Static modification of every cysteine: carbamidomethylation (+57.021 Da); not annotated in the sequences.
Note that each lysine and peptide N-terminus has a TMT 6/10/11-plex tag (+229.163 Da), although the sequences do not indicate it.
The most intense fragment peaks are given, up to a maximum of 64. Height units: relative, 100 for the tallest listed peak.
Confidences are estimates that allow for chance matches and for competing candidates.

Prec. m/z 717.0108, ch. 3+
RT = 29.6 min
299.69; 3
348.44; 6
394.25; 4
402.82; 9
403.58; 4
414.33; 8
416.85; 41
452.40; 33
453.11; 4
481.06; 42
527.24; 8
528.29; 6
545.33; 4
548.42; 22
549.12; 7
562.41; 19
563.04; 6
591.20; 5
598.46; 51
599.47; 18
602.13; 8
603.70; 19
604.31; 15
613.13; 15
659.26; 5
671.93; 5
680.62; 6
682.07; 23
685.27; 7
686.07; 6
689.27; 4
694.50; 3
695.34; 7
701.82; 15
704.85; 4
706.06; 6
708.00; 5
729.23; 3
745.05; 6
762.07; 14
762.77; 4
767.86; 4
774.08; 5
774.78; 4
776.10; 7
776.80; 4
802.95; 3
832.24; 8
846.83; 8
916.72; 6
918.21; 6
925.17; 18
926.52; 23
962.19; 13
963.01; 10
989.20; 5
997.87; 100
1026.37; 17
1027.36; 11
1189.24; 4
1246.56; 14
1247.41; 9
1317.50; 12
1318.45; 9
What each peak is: {"997.87": "b17 2+", "598.46": "b4", "481.06": "b8 2+", "416.85": "b6 2+", "452.40": "b7 2+", "926.52": "b15 2+", "562.41": "b9 2+", "599.47": "b4 13C", "925.17": "y17 2+ or y8", "1026.37": "y9", "604.31": "b10-H2O 2+ or b10-NH3 2+", "613.13": "b10 2+", "1246.56": "y11", "762.07": "y7", "962.19": "b16 2+", "1317.50": "y12", "1027.36": "y9 13C", "1247.41": "y11 13C", "1318.45": "y12 13C", "527.24": "b3 or y5-H2O", "414.33": "b2", "602.13": "y6", "695.34": "b5", "659.26": "y12 2+", "545.33": "y5", "694.50": "b11 2+"}
Candidate sequences: {"AIIAPHAGYTYCGSCAAH": 0.99}
Modified residues: only the fixed ones; Calculated monoisotopic mass: 2148.0084 Da; Precursor error: +1.0 ppm; Backbone bonds with an ion: 14 of 17; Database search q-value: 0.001; Precursor neutral mass: 2148.011 Da

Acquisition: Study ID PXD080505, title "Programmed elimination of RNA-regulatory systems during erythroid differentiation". The study covers Homo sapiens and Mus musculus. Sample conditions: material: sorted blood reticulocytes; method: TMT multiplexed, SPS-MS3 with FAIMS; fraction: BPRP fraction 10. Enzymatic digestion was performed using trypsin. Fragmentation mode: CID. The fragment scans are low resolution (about ±0.5 m/z).